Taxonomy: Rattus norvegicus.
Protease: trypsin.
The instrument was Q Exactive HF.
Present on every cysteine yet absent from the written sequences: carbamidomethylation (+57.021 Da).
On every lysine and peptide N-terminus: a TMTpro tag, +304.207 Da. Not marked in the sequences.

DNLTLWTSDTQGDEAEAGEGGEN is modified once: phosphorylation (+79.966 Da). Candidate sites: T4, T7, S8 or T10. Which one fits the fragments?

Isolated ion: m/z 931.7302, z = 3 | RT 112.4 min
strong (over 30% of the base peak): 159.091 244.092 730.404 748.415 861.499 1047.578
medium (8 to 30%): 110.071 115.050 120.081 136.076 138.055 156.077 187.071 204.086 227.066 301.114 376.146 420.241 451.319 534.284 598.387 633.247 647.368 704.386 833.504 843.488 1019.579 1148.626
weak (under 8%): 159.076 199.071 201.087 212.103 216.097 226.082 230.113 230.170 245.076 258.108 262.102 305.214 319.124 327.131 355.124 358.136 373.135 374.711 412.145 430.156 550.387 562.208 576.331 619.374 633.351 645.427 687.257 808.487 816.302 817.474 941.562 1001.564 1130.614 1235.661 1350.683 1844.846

The modification is located at T10, i.e. DNLTLWTSDT(ph)QGDEAEAGEGGEN. Checked against b8 at 1235.661 and b9 at 1350.683: T10 fits, no fit for S8. With the modification on T10 there is a fit to b7 at 1148.626, b8 at 1235.661 and b9 at 1350.683; with it on T7 there is not. Ion evidence (b4 at 748.415, b5 at 861.499 and b6 at 1047.578) fits T10, not T4.

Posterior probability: 98%
Identified fragments:
262.102 y2 +EN
319.124 y3 +G
376.146 y4 +G
562.208 y6 +GE
633.247 y7 +A
420.241 b1 +D
534.284 b2 +N
647.368 b3 +L
748.415 b4 +T
861.499 b5 +L
1047.578 b6 +W
1148.626 b7 +T
1235.661 b8 +S
1350.683 b9 +D
115.050 y1-H2O
244.092 y2-H2O
245.076 y2-NH3
301.114 y3-H2O
358.136 y4-H2O
816.302 y9-NH3
730.404 b4-H2O
843.488 b5-H2O
1130.614 b7-H2O
619.374 a3
833.504 a5
1019.579 a6
159.076 int GE-CO
187.071 int GE
201.087 int EA
258.108 int EAG
373.135 int GDEA
430.156 int QGDE
159.091 imm W
305.214 whole tag